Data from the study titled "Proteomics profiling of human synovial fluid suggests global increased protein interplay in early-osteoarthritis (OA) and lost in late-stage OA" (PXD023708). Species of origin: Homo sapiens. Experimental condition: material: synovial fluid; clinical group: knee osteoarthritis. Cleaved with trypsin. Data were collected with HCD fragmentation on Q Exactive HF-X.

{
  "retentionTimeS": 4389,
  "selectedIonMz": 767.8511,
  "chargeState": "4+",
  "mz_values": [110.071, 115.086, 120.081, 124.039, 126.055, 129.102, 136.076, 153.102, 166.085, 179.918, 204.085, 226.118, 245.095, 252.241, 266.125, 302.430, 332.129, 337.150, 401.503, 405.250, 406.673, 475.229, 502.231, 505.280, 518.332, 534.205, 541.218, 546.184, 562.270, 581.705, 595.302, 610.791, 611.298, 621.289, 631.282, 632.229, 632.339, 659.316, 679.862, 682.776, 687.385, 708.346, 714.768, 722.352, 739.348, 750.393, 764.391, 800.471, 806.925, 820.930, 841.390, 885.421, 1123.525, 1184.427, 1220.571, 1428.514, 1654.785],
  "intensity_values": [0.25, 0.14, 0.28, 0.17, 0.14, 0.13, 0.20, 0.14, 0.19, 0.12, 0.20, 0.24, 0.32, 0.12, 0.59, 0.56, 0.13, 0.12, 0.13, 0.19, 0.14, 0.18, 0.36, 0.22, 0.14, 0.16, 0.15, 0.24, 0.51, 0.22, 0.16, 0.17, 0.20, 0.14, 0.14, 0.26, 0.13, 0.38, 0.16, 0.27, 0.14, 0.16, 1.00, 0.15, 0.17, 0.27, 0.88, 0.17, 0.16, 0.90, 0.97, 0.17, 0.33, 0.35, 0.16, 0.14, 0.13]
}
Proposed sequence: DHSHGPPLPQGPPPLLPM(ox)SC(cam)SSC(cam)QHATF (prob. 0.80) / DHSHGPPLPQGPPPLLP(ox)MSC(cam)SSC(cam)QHATF (prob. 0.05)
The peaks do not settle the modification site.
Protein match: Histidine-rich glycoprotein (HRG, P04196); Residues: 305-332
Ion assignments for the leading candidate:
mz,ion
110.071,imm(H)
120.081,imm(F)
166.085,y1+
226.118,PQ internal
245.095,PM(ox) internal
266.125,QH internal
332.129,PM(ox)S internal
405.250,PPLP internal
475.229,y4+
518.332,PPPLL internal
534.205,b5+
562.270,b11++
610.791,b12++
611.298,b12++ isotope
659.316,b13++
714.768,y12++
764.391,b15++
820.930,b16++
841.390,b8+
1123.525,b11+
1184.427,y10+
1220.571,b12+
1428.514,y12+